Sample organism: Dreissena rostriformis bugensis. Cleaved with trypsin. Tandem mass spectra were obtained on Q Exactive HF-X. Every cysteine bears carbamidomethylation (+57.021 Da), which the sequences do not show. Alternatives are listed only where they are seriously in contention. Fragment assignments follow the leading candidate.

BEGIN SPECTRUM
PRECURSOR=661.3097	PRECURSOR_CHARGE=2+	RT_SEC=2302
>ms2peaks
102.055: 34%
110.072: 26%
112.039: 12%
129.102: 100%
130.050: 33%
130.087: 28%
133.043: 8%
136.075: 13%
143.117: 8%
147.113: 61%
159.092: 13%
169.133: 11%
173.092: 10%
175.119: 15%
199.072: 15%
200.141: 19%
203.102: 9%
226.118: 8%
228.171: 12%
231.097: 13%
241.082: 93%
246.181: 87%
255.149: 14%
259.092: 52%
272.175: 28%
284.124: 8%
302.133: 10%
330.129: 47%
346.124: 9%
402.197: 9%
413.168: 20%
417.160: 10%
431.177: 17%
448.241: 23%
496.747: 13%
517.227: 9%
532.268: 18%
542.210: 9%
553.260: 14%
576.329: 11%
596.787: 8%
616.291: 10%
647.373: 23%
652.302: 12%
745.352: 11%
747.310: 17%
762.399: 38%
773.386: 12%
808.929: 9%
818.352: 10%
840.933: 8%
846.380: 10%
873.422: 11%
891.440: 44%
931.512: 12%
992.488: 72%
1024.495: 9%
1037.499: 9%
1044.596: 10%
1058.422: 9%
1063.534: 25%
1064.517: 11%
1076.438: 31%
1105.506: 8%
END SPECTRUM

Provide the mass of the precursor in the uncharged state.
(m/z − 1.00728) × 2 = 1320.605 Da.

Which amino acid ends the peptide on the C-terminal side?
Lysine (K).

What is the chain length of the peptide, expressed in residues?
12 residues in total.

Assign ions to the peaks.
129.102 y(1)-H2O; 241.082 b(2)-H2O; 246.181 y(2); 992.488 y(9); 147.113 y(1); 259.092 b(2); 330.129 b(3); 891.440 y(8); 762.399 y(7); 102.055 a(1); 130.050 b(1); 1076.438 b(10); 130.087 y(1)-NH3; 1063.534 y(10); 448.241 y(4); 647.373 y(6); 413.168 b(4)-H2O; 200.141 int. AK; 532.268 y(10)^2; 431.177 b(4); 496.747 y(9)^2; 231.097 a(2); 228.171 y(2)-H2O; 652.302 parent-H2O^2; 302.133 a(3); 417.160 int. ATED; 173.092 int. AT; 1058.422 b(10)-H2O; 346.124 int. TED; 402.197 int. DAKS; 542.210 b(5)-H2O; 596.787 y(11)^2

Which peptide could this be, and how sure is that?
[Acetyl]-SEATEDAKSDVK, probability 99%

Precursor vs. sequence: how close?
Error in ppm: +0.3 (calculated m/z 661.3095).